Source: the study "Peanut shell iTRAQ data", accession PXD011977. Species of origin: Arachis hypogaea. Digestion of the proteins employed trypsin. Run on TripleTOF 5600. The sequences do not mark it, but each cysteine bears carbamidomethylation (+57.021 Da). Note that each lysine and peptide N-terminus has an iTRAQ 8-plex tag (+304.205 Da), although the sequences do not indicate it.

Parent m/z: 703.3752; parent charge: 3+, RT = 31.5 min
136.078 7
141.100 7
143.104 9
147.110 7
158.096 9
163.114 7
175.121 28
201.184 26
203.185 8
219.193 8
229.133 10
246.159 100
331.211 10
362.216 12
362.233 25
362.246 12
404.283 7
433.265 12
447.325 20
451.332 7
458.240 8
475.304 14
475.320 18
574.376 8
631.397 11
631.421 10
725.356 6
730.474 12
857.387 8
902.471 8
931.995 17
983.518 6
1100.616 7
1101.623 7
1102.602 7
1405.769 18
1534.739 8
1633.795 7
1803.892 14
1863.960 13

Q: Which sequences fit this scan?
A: GIVGVFETQMQRPDAR [secure, 99%]

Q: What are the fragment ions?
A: 175.121 -> y1 | 246.159 -> y2 | 458.240 -> y4 | 1534.739 -> y13 | 1633.795 -> y14 | 362.233 -> b1 | 475.320 -> b2 | 574.376 -> b3 | 631.397 -> b4 | 730.474 -> b5 | 931.995 -> b14(2+) | 229.133 -> y2-NH3 | 725.356 -> y6-NH3 | 447.325 -> a2

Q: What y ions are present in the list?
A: y1, y2, y4, y13 and y14.

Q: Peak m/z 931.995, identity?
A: Assignment for m/z 931.995: b14(2+), i.e. the first 14 residues (GIVGVFETQMQRPD), charge 2+.

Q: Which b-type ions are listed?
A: b1, b2, b3, b4, b5 and b14.